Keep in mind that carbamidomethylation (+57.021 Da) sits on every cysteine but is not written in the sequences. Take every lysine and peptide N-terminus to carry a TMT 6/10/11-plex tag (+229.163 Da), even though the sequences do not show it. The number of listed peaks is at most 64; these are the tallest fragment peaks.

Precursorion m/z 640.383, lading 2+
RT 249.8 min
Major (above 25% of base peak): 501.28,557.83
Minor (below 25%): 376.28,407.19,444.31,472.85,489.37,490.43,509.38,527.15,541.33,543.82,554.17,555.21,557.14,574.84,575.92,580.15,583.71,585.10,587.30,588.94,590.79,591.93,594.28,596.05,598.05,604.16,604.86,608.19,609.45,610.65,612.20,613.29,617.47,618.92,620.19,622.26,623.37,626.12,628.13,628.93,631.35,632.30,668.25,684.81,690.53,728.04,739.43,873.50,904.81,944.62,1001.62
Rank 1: VLVAGGFAGIF (prob. 90%)
Mods: only the fixed ones
Elemental formula: C60[13C]4H99N12[15N]O14
Calculated mass: 1278.7539 Da
Matched intensity: 15%
Bonds covered: 4 of 10
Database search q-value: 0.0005
From protein: Mitochondrial carnitine/acylcarnitine carrier protein (Slc25a20, A6I375)
Specificity: one end was not made by the enzyme
Residues whose order the peaks leave open: V1-V3, A4-F7, I10-F11
Peaks accounted for: {"y8": 739.43, "b3 +VLV": 541.33, "b7": 873.50, "b8 +A": 944.62, "b9 +G": 1001.62, "parent-H2O 2+": 631.35}

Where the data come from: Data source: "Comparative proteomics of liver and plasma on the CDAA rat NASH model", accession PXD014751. Organism of origin: Rattus norvegicus. Sample conditions: strain: Han Wistar (RjHan:WI); time: 12 weeks on diet; diet: CDAA and CSAA animals mixed in one TMT plex. The digestion used trypsin. Instrument = Orbitrap Fusion Lumos; fragmentation = CID. Fragment tolerance: 0.5 m/z.